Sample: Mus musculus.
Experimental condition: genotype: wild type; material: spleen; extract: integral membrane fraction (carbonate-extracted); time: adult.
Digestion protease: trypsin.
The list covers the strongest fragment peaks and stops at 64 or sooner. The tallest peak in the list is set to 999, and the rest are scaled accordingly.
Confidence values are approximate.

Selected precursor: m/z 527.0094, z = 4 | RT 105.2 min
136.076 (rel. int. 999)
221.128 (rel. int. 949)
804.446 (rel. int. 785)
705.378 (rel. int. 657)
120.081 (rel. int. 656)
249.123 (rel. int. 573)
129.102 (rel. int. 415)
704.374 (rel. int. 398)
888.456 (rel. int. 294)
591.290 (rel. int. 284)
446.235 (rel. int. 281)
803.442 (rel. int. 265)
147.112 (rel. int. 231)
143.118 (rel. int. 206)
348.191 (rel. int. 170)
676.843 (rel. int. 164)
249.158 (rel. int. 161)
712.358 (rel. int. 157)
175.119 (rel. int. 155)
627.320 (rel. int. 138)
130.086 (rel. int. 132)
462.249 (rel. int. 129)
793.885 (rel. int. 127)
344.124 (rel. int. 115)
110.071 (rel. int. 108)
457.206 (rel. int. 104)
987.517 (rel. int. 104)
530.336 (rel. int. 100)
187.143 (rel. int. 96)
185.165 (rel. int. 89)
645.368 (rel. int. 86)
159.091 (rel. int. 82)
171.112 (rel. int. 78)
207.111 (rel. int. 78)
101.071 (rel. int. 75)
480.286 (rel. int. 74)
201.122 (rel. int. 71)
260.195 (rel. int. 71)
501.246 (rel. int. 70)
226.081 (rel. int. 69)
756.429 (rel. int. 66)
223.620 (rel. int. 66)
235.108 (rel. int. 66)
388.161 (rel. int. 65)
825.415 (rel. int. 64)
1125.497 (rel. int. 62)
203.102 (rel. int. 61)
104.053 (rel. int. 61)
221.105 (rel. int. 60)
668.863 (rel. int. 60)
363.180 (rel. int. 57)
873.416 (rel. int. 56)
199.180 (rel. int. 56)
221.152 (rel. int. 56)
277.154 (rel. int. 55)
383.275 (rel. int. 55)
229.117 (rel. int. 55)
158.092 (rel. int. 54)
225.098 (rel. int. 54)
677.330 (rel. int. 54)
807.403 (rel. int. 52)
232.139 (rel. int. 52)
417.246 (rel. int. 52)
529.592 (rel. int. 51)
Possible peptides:
1. QNYLYAVKDHDMFGYIK (confidence 99%)
Mods: none
Elemental formula: C98H141N23O27S
Mass error: -0.1 ppm
Share of listed intensity explained: 35%
Bonds covered: 8 of 16
Organism: Mus musculus
Annotation:
- 136.076: imm. Y
- 120.081: imm. F
- 129.102: y1-H2O
- 147.112: y1
- 348.191: int LYA
- 676.843: y11 2+
- 712.358: y12 2+
- 130.086: y1-NH3
- 793.885: y13 2+
- 110.071: imm. H
- 101.071: a1
- 480.286: y4
- 260.195: y2
- 501.246: b4-H2O
- 226.081: b2-NH3
- 388.161: b3-H2O
- 1125.497: y9
- 104.053: imm. M
- 873.416: y7
- 225.098: b2-H2O
- 529.592: y13 3+